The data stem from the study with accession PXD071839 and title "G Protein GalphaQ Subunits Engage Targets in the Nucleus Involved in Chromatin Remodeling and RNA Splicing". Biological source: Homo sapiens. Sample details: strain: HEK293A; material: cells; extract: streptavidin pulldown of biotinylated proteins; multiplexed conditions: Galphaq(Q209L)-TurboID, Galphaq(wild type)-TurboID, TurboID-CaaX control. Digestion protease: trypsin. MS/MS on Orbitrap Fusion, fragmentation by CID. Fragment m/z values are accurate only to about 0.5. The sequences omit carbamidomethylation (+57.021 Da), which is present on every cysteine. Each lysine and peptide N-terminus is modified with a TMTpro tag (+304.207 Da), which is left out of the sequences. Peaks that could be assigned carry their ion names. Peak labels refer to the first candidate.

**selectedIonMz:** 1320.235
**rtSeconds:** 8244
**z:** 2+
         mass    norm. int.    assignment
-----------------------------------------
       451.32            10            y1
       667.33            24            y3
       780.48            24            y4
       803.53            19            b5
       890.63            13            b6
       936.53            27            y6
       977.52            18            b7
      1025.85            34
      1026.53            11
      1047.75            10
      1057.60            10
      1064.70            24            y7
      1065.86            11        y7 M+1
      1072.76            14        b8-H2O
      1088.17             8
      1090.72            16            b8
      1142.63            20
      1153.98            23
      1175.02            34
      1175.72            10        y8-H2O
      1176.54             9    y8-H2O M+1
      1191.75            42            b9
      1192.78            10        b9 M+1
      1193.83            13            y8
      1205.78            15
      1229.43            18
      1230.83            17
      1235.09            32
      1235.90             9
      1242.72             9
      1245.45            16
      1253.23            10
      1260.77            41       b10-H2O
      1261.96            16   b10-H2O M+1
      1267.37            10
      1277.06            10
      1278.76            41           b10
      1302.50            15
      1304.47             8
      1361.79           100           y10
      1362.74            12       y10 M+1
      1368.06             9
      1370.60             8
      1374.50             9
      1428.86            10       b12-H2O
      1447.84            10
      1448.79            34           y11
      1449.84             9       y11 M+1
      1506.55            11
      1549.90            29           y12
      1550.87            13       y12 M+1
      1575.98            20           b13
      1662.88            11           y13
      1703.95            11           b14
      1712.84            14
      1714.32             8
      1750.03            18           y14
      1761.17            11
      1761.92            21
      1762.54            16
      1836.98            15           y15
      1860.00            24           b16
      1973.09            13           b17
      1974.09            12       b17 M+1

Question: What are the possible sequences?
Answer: IGQSLSSLTSPAEQGVLSEK
Reliability: 0.99
Lower-ranked matches: none close

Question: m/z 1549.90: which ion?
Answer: The signal at m/z 1549.90 corresponds to y12, namely the last 12 residues (TSPAEQGVLSEK), charge 1+.